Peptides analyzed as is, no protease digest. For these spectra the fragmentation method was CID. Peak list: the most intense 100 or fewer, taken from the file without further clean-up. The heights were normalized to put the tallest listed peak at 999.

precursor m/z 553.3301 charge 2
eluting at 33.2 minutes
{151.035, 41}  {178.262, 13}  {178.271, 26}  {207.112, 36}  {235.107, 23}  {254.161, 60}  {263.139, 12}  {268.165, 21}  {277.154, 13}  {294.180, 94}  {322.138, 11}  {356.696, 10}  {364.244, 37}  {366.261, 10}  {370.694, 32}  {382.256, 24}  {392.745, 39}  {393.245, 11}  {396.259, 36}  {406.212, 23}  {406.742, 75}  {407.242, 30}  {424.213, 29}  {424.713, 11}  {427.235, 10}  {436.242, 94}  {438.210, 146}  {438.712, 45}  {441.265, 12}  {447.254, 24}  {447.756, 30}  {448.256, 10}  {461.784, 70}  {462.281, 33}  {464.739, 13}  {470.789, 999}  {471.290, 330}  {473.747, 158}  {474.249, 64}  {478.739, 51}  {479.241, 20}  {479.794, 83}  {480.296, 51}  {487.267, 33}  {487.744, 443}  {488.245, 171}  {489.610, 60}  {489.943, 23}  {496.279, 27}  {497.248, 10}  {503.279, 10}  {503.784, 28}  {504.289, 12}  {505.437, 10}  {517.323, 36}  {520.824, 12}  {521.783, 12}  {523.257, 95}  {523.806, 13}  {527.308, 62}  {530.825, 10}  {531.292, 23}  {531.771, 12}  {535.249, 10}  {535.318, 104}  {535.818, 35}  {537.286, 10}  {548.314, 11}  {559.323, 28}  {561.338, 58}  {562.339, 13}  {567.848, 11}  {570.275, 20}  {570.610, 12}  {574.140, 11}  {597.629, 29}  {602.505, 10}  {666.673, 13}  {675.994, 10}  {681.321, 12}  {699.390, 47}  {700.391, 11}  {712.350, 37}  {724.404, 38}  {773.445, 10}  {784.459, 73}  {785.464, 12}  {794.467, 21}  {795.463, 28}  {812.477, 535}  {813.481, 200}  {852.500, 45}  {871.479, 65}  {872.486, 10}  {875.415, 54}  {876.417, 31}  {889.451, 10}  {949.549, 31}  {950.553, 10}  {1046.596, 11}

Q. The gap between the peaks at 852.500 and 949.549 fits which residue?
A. The spacing of 97.049 matches proline (P), whose residue mass is 97.053.

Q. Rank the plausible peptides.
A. RPKYPGIKF
Match confidence: 99%

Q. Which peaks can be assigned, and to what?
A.
254.161 b2
268.165 internal PGI
277.154 y2-17
294.180 y2
364.244 b3-18
382.256 b3
396.259 internal PGIK
406.742 b7(2+)
407.242 b7(2+) isotope
461.784 b8-18(2+)
470.789 b8(2+)
471.290 b8(2+) isotope
527.308 b4-18
561.338 y5
562.339 y5 isotope
699.390 b6
700.391 b6 isotope
724.404 y6
794.467 b7-18
812.477 b7
813.481 b7 isotope
852.500 y7
949.549 y8
950.553 y8 isotope

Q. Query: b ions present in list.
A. b2, b3, b6, b7 and b8.

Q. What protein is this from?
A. Mitogen-activated protein kinase 9 (MAPK9, P45984), residues 263 to 271.

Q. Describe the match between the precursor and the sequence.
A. Computed m/z 553.3295, giving +1.1 ppm error.